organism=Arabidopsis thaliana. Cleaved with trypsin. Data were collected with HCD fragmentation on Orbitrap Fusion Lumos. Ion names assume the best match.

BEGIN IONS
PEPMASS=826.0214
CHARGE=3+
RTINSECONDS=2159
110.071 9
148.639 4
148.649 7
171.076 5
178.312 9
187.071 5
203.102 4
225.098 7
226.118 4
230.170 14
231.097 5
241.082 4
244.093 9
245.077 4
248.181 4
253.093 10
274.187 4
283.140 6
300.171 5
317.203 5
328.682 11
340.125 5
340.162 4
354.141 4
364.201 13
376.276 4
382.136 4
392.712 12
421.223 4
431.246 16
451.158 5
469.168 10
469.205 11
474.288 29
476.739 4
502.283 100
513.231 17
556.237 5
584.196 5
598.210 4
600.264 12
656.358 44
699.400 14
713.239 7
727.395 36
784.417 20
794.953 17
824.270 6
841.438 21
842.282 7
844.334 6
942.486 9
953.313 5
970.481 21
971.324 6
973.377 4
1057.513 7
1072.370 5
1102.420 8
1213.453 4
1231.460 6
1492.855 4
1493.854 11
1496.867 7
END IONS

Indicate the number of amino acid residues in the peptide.
Number of residues: 23.

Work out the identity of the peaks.
513.231: y4 | 600.264: y5 +S | 844.334: y7 +DE | 973.377: y8 +E | 1102.420: y9 +E | 1231.460: y10 +E | 317.203: b1 +[TMT6plex]-S | 431.246: b3 +GG | 502.283: b4 +A | 656.358: b6 +PG | 727.395: b7 +A | 784.417: b8 +G | 841.438: b9 +G | 970.481: b10 +E | 1057.513: b11 +S | 1213.453: y10-H2O | 474.288: a4 | 699.400: a7 | 942.486: a10 | 187.071: internal GE | 203.102: internal TE-CO | 225.098: internal SH | 226.118: internal GAP | 231.097: internal TE | 244.093: internal GGE | 245.077: internal ED | 253.093: internal HD | 283.140: internal GGAP | 340.125: internal SHD | 340.162: internal PGAGG | 354.141: internal ESH | 382.136: internal HDE | 469.168: internal DESH | 469.205: internal PGAGGE | 110.071: imm H | 230.170: tag ion

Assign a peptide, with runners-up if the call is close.
[TMT6plex]-SGGAPGAGGESSTEEEDESHDEL
Estimated confidence: firm

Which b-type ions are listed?
b1, b3, b4, b6, b7, b8, b9, b10 and b11.

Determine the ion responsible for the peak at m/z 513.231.
The peak at m/z 513.231 is assigned to y4, which represents the last 4 residues (HDEL), charge 1+.

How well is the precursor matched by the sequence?
Taking 826.0193 as the calculated m/z, the error equals +2.6 ppm.